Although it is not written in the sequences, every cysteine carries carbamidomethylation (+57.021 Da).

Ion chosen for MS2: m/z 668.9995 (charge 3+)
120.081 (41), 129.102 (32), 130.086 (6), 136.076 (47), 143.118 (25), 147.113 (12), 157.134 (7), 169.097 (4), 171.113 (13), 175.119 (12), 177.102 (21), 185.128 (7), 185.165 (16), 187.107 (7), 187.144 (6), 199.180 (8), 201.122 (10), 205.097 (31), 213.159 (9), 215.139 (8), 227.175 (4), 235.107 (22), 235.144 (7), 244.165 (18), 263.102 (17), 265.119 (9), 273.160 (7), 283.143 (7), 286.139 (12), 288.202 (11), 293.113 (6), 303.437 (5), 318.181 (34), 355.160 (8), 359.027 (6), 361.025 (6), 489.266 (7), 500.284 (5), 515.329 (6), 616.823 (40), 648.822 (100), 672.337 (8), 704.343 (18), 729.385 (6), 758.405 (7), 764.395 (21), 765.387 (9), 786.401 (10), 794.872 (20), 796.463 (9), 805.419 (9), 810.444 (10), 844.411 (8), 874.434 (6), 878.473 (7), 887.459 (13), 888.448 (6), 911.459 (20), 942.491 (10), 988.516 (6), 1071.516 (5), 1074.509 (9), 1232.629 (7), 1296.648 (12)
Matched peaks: 175.119 [y1 +R] | 805.419 [y7] | 942.491 [y8 +H] | 1071.516 [y9 +E] | 1296.648 [y12 +PGA] | 648.822 [y12++] | 794.872 [y14++ +YE] | 844.411 [y15++ +V] | 205.097 [b2 +GF] | 318.181 [b3 +L] | 616.823 [y12-CH4SO++] | 704.343 [y13-H2O++] | 177.102 [a2] | 143.118 [internal LG-CO] | 171.113 [internal LG] | 185.165 [internal LV-CO] | 213.159 [internal LV] | 265.119 [internal YE-CO] | 293.113 [internal YE] | 355.160 [internal EPGA] | 120.081 [immonium F] | 136.076 [immonium Y]
Call: GFLVYEPGAEHAELM[+15.9949]LGR
Probability: 90%
Molecular formula: C90H137N23O27S; Error: -0.4 ppm; Explained intensity: 55%; Cleavages seen: 8 of 17; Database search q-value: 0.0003; Residues the ladder does not order: G1-F2, Y5-E6, P7-A9, A12-G17

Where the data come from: Proteins were cut into peptides with trypsin. Ions fragmented via HCD.